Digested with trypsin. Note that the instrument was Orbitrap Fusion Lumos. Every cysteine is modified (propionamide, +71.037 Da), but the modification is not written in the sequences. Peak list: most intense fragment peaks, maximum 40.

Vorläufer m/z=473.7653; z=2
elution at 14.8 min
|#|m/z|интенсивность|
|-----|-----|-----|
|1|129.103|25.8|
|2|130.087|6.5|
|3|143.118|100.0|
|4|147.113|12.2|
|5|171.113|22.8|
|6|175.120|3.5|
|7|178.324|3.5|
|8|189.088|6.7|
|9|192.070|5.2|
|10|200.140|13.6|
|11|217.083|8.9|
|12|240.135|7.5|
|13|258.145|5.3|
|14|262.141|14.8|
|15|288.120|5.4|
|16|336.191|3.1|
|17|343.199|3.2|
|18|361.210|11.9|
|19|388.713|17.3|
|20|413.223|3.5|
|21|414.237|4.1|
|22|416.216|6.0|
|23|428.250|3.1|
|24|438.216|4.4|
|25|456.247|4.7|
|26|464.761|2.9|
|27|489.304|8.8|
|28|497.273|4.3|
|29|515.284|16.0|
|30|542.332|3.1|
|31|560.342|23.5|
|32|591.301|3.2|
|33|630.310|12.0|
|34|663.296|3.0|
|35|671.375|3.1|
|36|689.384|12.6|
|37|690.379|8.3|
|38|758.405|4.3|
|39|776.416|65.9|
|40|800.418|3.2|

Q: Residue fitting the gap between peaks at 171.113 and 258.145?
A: The difference is 87.032, which corresponds to serine (S), residue mass 87.032.

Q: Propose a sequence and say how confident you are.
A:
1) GLSEAKVDK	0.99

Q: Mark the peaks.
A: 147.113 -> y1 | 262.141 -> y2 | 361.210 -> y3 | 489.304 -> y4 | 560.342 -> y5 | 689.384 -> y6 | 776.416 -> y7 | 388.713 -> y7++ | 171.113 -> b2 | 258.145 -> b3 | 343.199 -> b7++ | 800.418 -> b8 | 129.103 -> y1-H2O | 130.087 -> y1-NH3 | 542.332 -> y5-H2O | 671.375 -> y6-H2O | 336.191 -> y6-H2O++ | 758.405 -> y7-H2O | 240.135 -> b3-H2O | 143.118 -> a2 | 464.761 -> precursor-H2O++ | 189.088 -> internal SE-CO | 200.140 -> internal AK | 217.083 -> internal SE | 288.120 -> internal SEA | 414.237 -> internal AKVD | 416.216 -> internal SEAK | 428.250 -> internal EAKV

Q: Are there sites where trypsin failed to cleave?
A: Cleavage did not occur after K6; the total is 1.

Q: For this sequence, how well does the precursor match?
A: Calculated m/z 473.7638 implies an error of +3.1 ppm.

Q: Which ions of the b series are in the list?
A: b2, b3, b7 and b8.

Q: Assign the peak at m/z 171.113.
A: mz=171.113; ion=b2; description=the first 2 residues (GL), charge 1+